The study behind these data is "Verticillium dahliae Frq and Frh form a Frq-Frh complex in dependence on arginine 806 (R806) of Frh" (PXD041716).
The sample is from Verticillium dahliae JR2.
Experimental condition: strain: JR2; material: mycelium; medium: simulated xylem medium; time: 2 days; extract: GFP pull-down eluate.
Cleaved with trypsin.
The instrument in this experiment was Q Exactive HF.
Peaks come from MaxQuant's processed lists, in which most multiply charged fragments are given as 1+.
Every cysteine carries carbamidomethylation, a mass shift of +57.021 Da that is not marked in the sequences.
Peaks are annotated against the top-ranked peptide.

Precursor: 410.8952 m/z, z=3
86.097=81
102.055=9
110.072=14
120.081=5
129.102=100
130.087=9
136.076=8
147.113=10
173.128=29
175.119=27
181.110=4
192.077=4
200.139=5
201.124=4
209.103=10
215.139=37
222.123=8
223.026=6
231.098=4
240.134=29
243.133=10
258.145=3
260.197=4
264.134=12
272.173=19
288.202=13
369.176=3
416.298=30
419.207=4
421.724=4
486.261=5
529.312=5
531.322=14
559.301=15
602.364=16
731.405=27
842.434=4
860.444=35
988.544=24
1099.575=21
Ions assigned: y(1) +R (175.119) | y(2) +I (288.202) | y(3) +K (416.298) | y(4) +D (531.322) | y(5) +A (602.364) | y(6) +E (731.405) | y(7) +E (860.444) | y(8) +K (988.544) | y(9)++ +E (559.301) | b(2) +LE (243.133) | y(3)-NH3++ (200.139) | y(7)-H2O (842.434) | y(7)-H2O++ (421.724) | y(8)-NH3++ (486.261) | y(9)-H2O (1099.575) | a(2) (215.139) | int EK-H2O (240.134) | int EK (258.145) | immonium L/I (86.097) | immonium E (102.055)
Ranking:
1) LEKEEADKIR (99%)
PTMs: none
Formula: C52H91N15O19
Mass error: +1.8 ppm
Matched intensity: 61%
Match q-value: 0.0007
Observed mass: 1229.664 Da
Order not fixed by the main ion series: none